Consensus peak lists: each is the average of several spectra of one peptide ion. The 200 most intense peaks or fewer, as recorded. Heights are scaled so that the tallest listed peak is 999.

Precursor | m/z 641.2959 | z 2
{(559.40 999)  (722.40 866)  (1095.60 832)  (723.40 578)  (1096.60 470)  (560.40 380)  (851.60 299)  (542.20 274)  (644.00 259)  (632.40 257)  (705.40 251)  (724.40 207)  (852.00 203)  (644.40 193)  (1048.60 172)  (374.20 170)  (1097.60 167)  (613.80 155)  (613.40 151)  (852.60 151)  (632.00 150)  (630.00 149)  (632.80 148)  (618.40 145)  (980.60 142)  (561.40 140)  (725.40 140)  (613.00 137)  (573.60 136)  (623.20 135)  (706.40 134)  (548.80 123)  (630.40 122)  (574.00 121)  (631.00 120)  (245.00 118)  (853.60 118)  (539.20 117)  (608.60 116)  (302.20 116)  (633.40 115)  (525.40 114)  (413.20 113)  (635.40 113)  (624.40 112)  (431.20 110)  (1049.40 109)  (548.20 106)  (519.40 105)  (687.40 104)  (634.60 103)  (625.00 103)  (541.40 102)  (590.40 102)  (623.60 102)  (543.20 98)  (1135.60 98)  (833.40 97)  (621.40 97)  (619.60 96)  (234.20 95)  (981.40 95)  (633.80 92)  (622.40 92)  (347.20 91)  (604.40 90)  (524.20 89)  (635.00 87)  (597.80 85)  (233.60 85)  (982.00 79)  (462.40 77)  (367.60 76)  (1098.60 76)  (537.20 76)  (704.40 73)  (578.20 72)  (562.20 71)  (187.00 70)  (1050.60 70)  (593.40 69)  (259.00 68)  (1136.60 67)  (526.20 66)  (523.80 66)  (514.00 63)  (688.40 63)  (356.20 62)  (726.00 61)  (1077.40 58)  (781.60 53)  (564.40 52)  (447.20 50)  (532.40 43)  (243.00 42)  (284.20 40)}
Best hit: SVDEEYPDLSK (high)
Mods: none
Formula: C55H84N12O23
Peaks accounted for: y2 234.20, y3 347.20, y4 462.40, y5 559.40, y6 722.40, y7 851.60, y8 980.60, y9 1095.60, b3 302.20, b4 431.20, b9 1048.60, b10 1135.60, y5-H2O 541.40, y6-H2O 704.40, b3-H2O 284.20, b4-H2O 413.20, b6-H2O 705.40, a5 532.40, prec-H2O 2+ 632.40, b6-H2O isotope 706.40, y8 isotope 981.40, b9 isotope 1049.40, y9 isotope 1096.60, b10 isotope 1136.60

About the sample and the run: The sample was taken from Danio rerio. Fragmentation method: CID. The fragment scans are low resolution (about ±0.5 m/z).